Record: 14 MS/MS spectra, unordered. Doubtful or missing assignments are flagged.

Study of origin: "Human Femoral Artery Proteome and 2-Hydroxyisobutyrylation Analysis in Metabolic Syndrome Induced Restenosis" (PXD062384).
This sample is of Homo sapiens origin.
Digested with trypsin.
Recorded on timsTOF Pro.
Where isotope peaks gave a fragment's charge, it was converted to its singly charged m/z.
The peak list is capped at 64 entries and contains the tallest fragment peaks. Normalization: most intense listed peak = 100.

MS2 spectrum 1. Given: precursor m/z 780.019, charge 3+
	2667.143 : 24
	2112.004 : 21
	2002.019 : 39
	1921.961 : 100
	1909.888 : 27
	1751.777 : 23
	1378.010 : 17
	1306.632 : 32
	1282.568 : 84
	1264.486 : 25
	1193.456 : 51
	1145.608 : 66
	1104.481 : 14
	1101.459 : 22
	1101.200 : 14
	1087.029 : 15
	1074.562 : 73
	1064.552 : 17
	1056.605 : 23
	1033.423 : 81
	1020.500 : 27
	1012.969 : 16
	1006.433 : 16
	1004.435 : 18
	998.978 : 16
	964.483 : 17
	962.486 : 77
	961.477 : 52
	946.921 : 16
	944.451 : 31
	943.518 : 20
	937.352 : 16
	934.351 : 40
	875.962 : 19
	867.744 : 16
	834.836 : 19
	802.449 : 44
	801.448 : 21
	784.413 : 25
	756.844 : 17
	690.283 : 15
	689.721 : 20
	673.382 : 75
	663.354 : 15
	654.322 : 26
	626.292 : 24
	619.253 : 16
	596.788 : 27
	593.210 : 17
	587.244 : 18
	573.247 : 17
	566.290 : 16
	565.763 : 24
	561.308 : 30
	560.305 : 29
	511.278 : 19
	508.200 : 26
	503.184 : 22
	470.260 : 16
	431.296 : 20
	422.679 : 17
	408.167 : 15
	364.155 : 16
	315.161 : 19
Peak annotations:
- y5, 560.305
- y6, 673.382
- y7, 801.448
- y8, 961.477
- y9, 1074.562
- y10, 1145.608
- b7, 934.351
- b8, 1033.423
- b9, 1193.456
- b10, 1264.486
- y7-NH3, 784.413
- y8-NH3, 944.451
- b4-H2O, 508.200
- int(INLE), 470.260
Best match: SWHDTC(cam)FVC(cam)AIC(cam)QINLEGK
Confidence: 0.90

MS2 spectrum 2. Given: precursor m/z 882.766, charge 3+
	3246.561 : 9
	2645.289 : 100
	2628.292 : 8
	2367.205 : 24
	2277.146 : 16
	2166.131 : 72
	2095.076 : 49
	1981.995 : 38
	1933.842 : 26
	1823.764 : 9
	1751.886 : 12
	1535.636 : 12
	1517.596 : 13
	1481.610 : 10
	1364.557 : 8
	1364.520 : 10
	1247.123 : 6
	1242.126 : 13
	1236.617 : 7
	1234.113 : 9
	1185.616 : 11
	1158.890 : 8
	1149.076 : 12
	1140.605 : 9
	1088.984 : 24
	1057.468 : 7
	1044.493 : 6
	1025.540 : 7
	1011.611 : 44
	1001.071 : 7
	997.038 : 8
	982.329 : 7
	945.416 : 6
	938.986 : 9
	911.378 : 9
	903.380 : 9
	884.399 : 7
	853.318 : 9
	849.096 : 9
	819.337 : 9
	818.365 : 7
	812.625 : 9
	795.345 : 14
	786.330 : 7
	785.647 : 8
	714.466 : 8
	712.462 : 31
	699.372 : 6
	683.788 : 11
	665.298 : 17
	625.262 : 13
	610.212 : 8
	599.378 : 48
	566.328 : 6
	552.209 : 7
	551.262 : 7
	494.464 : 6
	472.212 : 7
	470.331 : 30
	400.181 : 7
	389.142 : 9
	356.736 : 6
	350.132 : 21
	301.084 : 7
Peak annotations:
- y4, 470.331
- y5, 599.378
- y6, 712.462
- y6^2+, 356.736
- y9, 1011.611
- y13^2+, 699.372
- y18, 1981.995
- y19, 2095.076
- y20, 2166.131
- y21^2+, 1149.076
- y23^2+, 1242.126
- b3, 350.132
- b5, 552.209
- b6, 665.298
- b11^2+, 625.262
- b12, 1364.557
- b17^2+, 911.378
- b20^2+, 1088.984
- b8-H2O, 818.365
- b8-NH3, 819.337
Best match: YDAMALGNHEFDN(deam)GVEGLIEPLLK
Confidence: 0.90

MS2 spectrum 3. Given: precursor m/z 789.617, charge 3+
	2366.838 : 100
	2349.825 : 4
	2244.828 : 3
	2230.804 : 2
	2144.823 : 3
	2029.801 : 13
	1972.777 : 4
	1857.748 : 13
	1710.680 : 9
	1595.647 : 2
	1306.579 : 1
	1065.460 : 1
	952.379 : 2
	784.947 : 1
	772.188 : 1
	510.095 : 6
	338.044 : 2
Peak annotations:
- y11, 1306.579
- y13, 1595.647
- y14, 1710.680
- y15, 1857.748
- y16, 1972.777
- y17, 2029.801
- y18, 2144.823
- b2, 338.044
- b4, 510.095
- b6, 772.188
- parent, 2366.838
Best match: C(cys)DGDFDC(cam)EDRTDEANC(cam)PTK
Confidence: 0.40

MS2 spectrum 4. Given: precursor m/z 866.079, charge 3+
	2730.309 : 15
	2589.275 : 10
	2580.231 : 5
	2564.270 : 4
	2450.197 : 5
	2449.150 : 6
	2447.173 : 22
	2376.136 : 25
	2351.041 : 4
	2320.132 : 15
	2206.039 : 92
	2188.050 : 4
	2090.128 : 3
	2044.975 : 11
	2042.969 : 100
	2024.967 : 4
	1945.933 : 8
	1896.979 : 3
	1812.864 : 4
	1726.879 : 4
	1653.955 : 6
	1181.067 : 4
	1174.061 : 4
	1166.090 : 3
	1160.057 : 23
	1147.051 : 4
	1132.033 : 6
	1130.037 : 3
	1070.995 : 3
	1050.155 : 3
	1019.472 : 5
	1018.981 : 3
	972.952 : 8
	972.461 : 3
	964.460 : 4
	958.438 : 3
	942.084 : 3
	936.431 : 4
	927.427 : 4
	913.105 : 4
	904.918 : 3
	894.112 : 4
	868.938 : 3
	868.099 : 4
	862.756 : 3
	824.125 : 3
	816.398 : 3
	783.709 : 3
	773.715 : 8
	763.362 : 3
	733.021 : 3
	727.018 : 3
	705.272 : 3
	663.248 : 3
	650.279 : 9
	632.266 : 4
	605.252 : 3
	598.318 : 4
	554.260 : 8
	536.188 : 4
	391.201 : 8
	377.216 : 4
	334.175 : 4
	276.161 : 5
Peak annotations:
- y4, 391.201
- y5, 554.260
- b6, 650.279
- b7, 763.362
- b17, 1812.864
- b18^2+, 972.461
- b19, 2042.969
- b20, 2206.039
- b21^2+, 1160.057
- b22, 2376.136
- b23, 2447.173
- b6-H2O, 632.266
- b19-H2O, 2024.967
- int(YLG), 334.175
Best match: YSGDNIIYKPPGHSAPDMVYLGAM
Confidence: 0.90

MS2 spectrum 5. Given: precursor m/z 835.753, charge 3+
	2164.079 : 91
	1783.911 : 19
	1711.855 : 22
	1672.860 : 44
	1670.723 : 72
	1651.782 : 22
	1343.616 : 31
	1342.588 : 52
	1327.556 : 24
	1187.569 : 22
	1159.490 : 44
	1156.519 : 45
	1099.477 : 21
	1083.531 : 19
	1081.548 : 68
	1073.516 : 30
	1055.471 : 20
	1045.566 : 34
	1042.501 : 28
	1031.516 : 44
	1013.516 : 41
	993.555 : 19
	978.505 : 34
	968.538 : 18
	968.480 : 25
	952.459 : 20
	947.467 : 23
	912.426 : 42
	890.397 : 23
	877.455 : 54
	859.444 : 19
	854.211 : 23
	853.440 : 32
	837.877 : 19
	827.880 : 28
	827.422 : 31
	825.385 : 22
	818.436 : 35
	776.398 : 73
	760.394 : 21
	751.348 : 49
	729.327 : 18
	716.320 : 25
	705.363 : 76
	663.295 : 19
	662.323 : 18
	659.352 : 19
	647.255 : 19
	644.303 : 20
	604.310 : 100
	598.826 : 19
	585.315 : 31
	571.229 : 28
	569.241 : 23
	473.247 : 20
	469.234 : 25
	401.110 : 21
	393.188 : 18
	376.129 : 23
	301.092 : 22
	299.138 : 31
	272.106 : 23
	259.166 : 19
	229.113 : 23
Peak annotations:
- y5, 604.310
- y6, 705.363
- y7, 776.398
- y8, 877.455
- y9, 978.505
- y20, 2164.079
- b10, 1081.548
- y8-H2O, 859.444
- y10-H2O, 1031.516
- y15-H2O^2+, 825.385
- y20-H2O^2+, 1073.516
- b16-H2O, 1711.855
Best match: DLLN(deam)GVKPQDIDFATTATPTQMK
Confidence: 0.50
Other possibilities: DLLNGVKPQ(deam)DIDFATTATPTQMK, probability 0.35

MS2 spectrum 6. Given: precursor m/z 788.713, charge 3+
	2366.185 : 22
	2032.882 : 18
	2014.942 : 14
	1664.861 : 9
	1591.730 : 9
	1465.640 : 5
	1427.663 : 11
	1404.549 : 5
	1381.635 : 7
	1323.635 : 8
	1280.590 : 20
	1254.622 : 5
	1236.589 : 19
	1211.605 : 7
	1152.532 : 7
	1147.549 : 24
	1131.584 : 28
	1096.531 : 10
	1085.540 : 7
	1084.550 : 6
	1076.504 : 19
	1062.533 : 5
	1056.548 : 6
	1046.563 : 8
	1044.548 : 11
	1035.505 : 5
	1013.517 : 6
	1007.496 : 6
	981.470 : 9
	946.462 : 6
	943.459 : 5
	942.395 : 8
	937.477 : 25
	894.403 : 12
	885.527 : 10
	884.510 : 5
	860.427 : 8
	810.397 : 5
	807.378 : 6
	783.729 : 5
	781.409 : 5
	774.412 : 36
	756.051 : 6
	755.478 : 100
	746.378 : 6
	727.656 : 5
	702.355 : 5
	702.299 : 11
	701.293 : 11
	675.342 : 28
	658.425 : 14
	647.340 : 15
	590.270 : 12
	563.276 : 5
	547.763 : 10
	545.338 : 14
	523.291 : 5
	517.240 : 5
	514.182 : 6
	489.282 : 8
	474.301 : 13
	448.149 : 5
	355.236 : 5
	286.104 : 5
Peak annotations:
- y4, 489.282
- y6, 675.342
- y7, 774.412
- y8, 937.477
- y9, 1084.550
- b6, 701.293
- b9, 942.395
- b11, 1152.532
- b12, 1280.590
- b13, 1427.663
- y13-H2O^2+, 746.378
- b16-NH3^2+, 894.403
Best match: YDGN(deam)HIPGSPLQFYVDAINSR
Confidence: 0.85

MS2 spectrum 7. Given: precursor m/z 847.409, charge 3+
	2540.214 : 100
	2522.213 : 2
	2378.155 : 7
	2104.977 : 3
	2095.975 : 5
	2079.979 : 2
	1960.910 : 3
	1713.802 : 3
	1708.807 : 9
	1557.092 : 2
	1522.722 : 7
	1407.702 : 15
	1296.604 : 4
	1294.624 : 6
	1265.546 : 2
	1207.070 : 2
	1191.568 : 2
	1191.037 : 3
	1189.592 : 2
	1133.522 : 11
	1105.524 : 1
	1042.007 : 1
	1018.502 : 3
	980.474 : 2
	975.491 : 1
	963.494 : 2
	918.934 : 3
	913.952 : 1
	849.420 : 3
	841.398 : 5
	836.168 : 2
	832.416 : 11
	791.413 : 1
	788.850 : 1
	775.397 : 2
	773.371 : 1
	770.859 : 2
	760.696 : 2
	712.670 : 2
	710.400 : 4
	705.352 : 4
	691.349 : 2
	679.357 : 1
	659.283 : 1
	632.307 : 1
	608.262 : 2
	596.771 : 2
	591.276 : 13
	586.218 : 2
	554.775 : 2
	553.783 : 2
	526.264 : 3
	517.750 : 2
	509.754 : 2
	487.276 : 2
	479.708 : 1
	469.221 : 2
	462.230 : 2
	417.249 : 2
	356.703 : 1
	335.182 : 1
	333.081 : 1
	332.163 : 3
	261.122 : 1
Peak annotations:
- y4, 462.230
- y5, 591.276
- y7, 775.397
- y8, 832.416
- y9, 1018.502
- y9^2+, 509.754
- y10, 1133.522
- y18, 2095.975
- b2, 261.122
- b3, 332.163
- b6, 710.400
- b9^2+, 526.264
- b11, 1294.624
- b12, 1407.702
- b13, 1522.722
- b14, 1708.807
- b16^2+, 918.934
- b17^2+, 975.491
- b9-NH3^2+, 517.750
- parent-H2O^3+, 841.398
- parent, 2540.214
Best match: YPALHKPEN(deam)QDIDWGALEGETR
Confidence: 0.90
Other possibilities: YPALHKPENQ(deam)DIDWGALEGETR, probability 0.05

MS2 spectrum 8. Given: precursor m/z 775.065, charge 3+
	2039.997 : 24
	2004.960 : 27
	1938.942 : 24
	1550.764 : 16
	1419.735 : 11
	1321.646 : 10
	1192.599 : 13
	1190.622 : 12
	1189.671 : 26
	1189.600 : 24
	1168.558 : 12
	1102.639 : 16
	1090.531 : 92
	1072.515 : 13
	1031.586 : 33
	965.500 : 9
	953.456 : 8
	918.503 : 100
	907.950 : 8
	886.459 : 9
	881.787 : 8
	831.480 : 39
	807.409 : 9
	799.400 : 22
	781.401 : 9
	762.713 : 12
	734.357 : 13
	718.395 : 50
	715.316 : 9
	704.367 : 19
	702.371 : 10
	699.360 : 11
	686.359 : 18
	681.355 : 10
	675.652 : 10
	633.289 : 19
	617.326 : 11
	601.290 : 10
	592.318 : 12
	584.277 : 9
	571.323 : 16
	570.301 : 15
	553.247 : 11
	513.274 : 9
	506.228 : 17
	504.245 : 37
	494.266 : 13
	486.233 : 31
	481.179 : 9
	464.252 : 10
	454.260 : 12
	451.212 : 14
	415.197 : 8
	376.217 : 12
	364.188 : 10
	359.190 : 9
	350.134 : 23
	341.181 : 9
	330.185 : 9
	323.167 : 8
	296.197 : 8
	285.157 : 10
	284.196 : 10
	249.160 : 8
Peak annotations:
- y3, 376.217
- y4, 513.274
- y5, 570.301
- y7, 799.400
- y10, 1090.531
- y11, 1189.600
- y18, 1938.942
- y19, 2039.997
- b3, 284.196
- y3-NH3, 359.190
- y7-H2O, 781.401
- y10-H2O, 1072.515
- b9-H2O, 886.459
- int(VMV), 330.185
- int(GYE), 350.134
Best match: GLITGIGYEVMVSGFTQGHQTK
Confidence: 0.90

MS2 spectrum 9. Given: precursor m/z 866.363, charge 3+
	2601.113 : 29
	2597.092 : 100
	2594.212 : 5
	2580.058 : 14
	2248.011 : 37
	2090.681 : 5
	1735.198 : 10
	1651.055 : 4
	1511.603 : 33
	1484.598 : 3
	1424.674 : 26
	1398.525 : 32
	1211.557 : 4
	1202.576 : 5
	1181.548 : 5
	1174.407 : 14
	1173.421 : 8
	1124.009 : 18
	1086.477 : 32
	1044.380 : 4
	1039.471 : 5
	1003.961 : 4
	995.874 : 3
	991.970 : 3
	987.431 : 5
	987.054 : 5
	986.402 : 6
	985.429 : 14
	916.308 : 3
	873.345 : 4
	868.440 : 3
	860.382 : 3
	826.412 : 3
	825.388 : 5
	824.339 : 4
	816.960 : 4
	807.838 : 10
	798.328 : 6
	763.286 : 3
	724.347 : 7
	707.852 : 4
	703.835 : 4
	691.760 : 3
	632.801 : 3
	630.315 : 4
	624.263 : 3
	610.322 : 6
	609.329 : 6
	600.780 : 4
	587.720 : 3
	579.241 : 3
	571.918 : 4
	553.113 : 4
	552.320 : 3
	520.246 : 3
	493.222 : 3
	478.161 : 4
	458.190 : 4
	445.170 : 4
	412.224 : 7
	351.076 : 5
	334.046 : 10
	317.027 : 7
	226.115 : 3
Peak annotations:
- y5, 609.329
- y6, 724.347
- y7, 825.388
- y8, 985.429
- y8^2+, 493.222
- y9, 1086.477
- y12, 1424.674
- y19^2+, 1124.009
- b2, 351.076
- b8, 1044.380
- b9, 1173.421
- b11, 1398.525
- b12, 1511.603
- y10-H2O, 1181.548
- y12-H2O^2+, 703.835
- b13-NH3^2+, 798.328
- parent, 2597.092
- int(WEE), 445.170
- int(TC(cam)TD), 478.161
Best match: C(cys)QPSGHWEEPQITC(cam)TDPTTYK
Confidence: 0.40

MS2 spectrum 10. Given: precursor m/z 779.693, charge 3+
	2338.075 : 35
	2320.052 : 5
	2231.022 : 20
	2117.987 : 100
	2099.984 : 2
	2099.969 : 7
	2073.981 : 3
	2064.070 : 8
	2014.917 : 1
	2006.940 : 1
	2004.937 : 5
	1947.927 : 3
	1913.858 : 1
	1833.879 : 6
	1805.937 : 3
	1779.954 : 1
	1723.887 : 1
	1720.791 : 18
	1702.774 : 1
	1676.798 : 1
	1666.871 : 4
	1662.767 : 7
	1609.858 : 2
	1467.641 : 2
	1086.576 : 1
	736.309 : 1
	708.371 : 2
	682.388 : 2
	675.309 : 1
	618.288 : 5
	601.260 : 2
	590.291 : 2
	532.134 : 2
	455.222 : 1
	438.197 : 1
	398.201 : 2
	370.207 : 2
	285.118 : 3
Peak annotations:
- y5, 618.288
- b6, 708.371
- b7^2+, 398.201
- y5-NH3, 601.260
Best match: HIRDSVSAAWDTYDTDRDGR isolated at M+1
Confidence: 0.60
Other possibilities: QALC(cam)C(cam)KM(ox)SVEYDKFIESGR, probability 0.10

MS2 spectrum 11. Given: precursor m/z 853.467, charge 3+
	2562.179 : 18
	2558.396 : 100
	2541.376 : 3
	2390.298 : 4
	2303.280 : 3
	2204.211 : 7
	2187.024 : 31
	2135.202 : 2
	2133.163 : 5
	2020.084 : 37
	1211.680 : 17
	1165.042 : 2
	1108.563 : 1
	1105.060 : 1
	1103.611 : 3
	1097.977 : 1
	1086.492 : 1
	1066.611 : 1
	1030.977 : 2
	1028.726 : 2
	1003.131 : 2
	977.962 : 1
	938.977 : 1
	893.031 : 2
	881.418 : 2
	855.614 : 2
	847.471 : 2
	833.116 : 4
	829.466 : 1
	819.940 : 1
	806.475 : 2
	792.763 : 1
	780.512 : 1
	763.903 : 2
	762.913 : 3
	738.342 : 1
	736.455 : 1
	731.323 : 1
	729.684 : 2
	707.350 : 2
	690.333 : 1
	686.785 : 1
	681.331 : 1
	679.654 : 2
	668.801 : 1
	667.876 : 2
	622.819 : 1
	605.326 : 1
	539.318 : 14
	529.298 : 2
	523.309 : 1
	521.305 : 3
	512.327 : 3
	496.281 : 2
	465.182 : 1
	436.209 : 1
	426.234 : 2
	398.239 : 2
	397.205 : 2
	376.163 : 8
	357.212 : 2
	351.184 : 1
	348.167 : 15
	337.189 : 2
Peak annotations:
- y9^2+, 529.298
- y11, 1211.680
- y14^2+, 762.913
- y19, 2020.084
- y20, 2133.163
- y21, 2204.211
- y22, 2303.280
- y23, 2390.298
- b5, 426.234
- b6, 539.318
- b9, 806.475
- b17^2+, 819.940
- b4-H2O, 337.189
- b6-H2O, 521.305
- a5, 398.239
- parent-H2O^3+, 847.471
- parent, 2558.396
- int(PVAQ(deam)V), 496.281
Best match: APSVALPVAQ(deam)VPTDPGHFSVLLDVK
Confidence: 0.85

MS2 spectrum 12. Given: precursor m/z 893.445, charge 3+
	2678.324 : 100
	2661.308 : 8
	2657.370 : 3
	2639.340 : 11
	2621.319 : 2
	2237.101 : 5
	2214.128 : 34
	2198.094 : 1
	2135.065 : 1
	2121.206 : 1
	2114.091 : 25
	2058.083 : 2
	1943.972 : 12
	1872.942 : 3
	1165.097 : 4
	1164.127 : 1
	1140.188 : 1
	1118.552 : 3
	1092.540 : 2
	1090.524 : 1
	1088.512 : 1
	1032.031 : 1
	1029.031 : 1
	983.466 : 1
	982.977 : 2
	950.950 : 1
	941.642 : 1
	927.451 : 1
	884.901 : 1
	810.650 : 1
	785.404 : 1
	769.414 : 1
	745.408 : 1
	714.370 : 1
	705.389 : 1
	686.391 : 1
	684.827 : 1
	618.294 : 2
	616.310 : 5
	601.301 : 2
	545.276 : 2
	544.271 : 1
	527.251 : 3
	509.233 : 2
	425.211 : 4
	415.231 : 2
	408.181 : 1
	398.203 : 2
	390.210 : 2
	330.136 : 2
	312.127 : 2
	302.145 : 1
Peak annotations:
- y4, 390.210
- y6, 616.310
- y10, 1092.540
- y17^2+, 982.977
- y19, 2135.065
- y20^2+, 1118.552
- y24, 2621.319
- b4, 330.136
- b6, 544.271
- b7, 601.301
- b8, 714.370
- b9, 785.404
- b19^2+, 1032.031
- y3-NH3, 302.145
- b4-H2O, 312.127
- b5-H2O, 425.211
- b6-NH3, 527.251
- parent, 2678.324
Best match: GGNTLTGLALNYIFENSFKPEAGSR and a sodium ion in place of a proton (+21.982 Da), position not fixed by the fragments
Confidence: 0.40

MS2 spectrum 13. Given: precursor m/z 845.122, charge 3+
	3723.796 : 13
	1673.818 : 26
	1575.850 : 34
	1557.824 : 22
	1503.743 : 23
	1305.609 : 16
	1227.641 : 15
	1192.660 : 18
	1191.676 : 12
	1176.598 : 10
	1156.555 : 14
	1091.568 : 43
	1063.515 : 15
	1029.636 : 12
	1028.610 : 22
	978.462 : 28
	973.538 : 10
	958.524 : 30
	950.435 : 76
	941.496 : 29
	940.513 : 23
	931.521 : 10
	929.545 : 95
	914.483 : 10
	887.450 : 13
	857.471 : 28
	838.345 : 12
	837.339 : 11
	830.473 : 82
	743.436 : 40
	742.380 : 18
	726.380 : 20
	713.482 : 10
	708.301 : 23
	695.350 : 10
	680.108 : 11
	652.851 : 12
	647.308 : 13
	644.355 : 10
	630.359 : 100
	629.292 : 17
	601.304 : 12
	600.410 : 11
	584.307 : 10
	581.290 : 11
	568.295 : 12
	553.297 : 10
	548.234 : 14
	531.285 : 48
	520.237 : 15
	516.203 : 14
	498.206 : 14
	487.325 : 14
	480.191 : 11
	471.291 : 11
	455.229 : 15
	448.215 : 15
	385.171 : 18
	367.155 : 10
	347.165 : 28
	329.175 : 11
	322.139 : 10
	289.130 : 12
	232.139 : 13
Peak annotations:
- y2, 232.139
- y3, 347.165
- y5, 531.285
- y6, 630.359
- y7, 743.436
- y8, 830.473
- y9, 929.545
- y10, 1028.610
- y11, 1191.676
- y15, 1575.850
- b8, 857.471
- b9, 958.524
- y15-H2O, 1557.824
- b7-H2O, 726.380
- b9-H2O, 940.513
- b9-NH3, 941.496
- int(PGTE), 385.171
- int(PGTEY), 548.234
- int(PGTEYV), 647.308
Best match: NSITLTNLTPGTEYVVSIVALN(deam)GR
Confidence: 0.90

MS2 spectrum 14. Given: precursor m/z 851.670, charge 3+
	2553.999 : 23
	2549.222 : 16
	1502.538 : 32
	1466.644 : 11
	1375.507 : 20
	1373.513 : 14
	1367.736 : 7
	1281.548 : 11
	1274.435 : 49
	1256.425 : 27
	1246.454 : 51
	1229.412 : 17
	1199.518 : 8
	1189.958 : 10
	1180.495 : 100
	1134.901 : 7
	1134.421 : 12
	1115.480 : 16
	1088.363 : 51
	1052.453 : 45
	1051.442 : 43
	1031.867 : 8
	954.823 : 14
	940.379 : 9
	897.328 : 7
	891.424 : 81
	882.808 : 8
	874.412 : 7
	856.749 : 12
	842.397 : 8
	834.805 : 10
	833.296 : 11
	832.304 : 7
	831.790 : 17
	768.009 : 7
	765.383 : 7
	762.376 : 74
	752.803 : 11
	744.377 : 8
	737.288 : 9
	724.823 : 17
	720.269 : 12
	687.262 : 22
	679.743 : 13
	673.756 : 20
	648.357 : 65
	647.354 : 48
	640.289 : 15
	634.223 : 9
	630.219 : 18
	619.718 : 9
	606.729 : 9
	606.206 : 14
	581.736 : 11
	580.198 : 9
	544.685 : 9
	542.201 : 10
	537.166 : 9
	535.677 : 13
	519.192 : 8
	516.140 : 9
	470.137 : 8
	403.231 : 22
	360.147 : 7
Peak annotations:
- y3, 403.231
- y5, 647.354
- y6, 762.376
- y7, 891.424
- y8, 1051.442
- y9, 1180.495
- y10^2+, 640.289
- b9, 1088.363
- b9^2+, 544.685
- b10, 1274.435
- b11, 1373.513
- b11^2+, 687.262
- b12, 1502.538
- b13^2+, 831.790
- b19^2+, 1189.958
- y6-H2O, 744.377
- y9-H2O^2+, 581.736
- y11-NH3^2+, 724.823
- b9-H2O^2+, 535.677
- b10-H2O, 1256.425
- a10, 1246.454
- y8 iso1, 1052.453
Best match: N(deam)TC(cam)NHDEDTWVEC(cam)EDPFDLR
Confidence: 0.70
Other possibilities: NTC(cam)N(deam)HDEDTWVEC(cam)EDPFDLR, probability 0.15